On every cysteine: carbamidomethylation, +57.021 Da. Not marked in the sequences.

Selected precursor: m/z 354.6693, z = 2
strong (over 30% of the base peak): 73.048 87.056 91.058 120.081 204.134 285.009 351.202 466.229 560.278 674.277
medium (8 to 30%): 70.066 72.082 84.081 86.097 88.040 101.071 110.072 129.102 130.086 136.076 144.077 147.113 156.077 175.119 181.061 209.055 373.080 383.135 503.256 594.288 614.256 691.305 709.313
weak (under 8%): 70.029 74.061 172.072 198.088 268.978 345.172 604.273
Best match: NGADFGK, very high, 99%
Chemical formula: C30H45N9O11; Calculated monoisotopic mass: 707.3239 Da; Error: +0.3 ppm; Explained intensity: 41%; Residues whose order the peaks leave open: none
Peak annotations:
imm(K-NH3): 84.081
a1: 87.056
imm(D): 88.040
imm(F): 120.081
y1-H2O: 129.102
y1-NH3: 130.086
a2: 144.077
y1: 147.113
b2: 172.072
y2: 204.134
y3: 351.202
y4: 466.229
y6: 594.288

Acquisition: Affinity-purification mass spectrometry was used to map physical interactions between 26 SARS-CoV-2 proteins, used as baits, and human host proteins in cultured human cells, to find druggable host factors. The peptides result from digestion with trypsin. The spectra were recorded on Q Exactive Plus.